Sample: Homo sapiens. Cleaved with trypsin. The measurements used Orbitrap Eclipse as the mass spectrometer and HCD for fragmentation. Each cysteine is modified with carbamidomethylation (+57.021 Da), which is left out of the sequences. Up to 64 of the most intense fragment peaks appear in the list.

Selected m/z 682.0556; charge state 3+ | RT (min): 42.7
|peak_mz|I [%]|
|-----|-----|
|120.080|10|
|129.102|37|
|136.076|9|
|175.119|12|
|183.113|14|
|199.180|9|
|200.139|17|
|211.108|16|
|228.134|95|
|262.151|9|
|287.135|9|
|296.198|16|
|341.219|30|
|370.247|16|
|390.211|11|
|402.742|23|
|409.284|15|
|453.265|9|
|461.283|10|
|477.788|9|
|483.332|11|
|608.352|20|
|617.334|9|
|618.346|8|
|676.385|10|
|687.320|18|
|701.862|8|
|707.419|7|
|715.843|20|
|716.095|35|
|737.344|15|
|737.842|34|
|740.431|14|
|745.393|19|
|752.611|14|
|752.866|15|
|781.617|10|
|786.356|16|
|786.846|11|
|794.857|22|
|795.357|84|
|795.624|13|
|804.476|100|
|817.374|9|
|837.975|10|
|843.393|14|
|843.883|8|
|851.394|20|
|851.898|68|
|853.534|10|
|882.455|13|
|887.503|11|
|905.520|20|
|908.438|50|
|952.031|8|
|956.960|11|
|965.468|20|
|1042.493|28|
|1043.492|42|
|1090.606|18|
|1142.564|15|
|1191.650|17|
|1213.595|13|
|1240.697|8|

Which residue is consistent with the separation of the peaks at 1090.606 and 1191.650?
Between the peaks lies a gap of 101.044, matching threonine (T), for which the residue mass is 101.048.

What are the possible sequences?
1) AAKVLEQLTGQTPVFSKAR (prob. 0.98)

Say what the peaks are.
120.080 immonium F; 175.119 y1; 287.135 internal-TGQ; 370.247 b4; 402.742 y7²⁺; 453.265 y8²⁺; 461.283 y4; 477.788 b9²⁺; 483.332 b5; 608.352 y5; 676.385 parent-NH3³⁺; 707.419 y6; 740.431 b7; 804.476 y7; 837.975 y15²⁺; 887.503 y16²⁺; 905.520 y8; 1090.606 y10; 1191.650 y11; 1240.697 b12
Further peaks fit a co-eluting peptide: LNLLDTCAVCHQNIQSR (3+, m/z 681.34): 228.134 b2; 262.151 y2; 341.219 b3; 390.211 y3; 745.393 y6; 882.455 y7; 1042.493 y8